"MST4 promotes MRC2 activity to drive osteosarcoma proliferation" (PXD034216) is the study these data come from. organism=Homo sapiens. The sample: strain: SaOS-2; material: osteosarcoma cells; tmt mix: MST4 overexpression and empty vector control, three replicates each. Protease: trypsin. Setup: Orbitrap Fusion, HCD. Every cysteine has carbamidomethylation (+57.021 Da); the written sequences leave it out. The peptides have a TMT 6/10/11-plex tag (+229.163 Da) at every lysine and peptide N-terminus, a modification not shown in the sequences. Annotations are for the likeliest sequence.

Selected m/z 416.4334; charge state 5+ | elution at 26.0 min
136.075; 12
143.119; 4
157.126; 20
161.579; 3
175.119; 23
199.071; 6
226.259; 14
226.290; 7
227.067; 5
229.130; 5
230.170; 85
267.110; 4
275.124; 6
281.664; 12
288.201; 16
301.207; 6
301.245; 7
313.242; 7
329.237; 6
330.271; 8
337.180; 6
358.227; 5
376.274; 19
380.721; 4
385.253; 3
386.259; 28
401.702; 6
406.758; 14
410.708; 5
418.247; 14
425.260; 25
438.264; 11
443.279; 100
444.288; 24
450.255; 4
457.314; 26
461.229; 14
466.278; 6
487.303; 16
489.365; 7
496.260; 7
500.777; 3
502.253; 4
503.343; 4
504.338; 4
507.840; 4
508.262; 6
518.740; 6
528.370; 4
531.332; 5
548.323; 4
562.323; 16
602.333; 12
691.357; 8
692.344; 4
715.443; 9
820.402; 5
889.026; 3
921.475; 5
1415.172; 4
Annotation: 175.119 y1+, 288.201 y2+, 425.260 y3+, 562.323 y4+, 281.664 y4++, 691.357 y5+, 820.402 y6+, 410.708 y6++, 461.229 y7++, 518.740 y8++, 508.262 y10+++, 329.237 b1+, 386.259 b2+, 443.279 b3+, 457.314 b5++, 337.180 y5-H2O++, 401.702 y6-H2O++, 301.245 a1+, 267.110 internal EH, 275.124 internal HH, 487.303 internal KE, 528.370 internal GIK, 602.333 internal KED, 230.170 whole tag
Matches:
  VGGIKEDTEEHHLR, almost certain
Mods: only the fixed ones
Formula: C84[13C]8H150N24[15N]2O28
Monoisotopic mass: 2077.1322 Da
Mass error: -0.8 ppm
Share of listed intensity explained: 62%
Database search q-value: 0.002
Neutral mass: 2077.131 Da
Residues whose order the peaks leave open: none